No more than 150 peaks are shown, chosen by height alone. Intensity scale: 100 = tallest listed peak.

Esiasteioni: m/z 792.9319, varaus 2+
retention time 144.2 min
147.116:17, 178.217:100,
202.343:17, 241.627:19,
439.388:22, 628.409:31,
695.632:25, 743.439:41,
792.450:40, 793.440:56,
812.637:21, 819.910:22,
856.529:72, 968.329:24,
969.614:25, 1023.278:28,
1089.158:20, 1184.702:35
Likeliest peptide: GDVENTILDILGGLR - 90%
Mods: none
Molecular formula: C68H117N19O24
Precursor error: -1.7 ppm
Intensity explained: 33%
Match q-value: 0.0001
Protein: GMP reductase 1 (GMPR, P36959)
Observed mass: 1583.849 Da
Order not fixed by the main ion series: G1-E4, N5-T6, I10-R15
What each peak is: 628.409 = y6, 743.439 = y7, 856.529 = y8, 969.614 = y9, 1184.702 = y11

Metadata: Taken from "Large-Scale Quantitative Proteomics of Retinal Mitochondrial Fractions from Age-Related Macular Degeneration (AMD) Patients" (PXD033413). The biological material was derived from Homo sapiens. The protease used was trypsin. Measured on Orbitrap Fusion Lumos.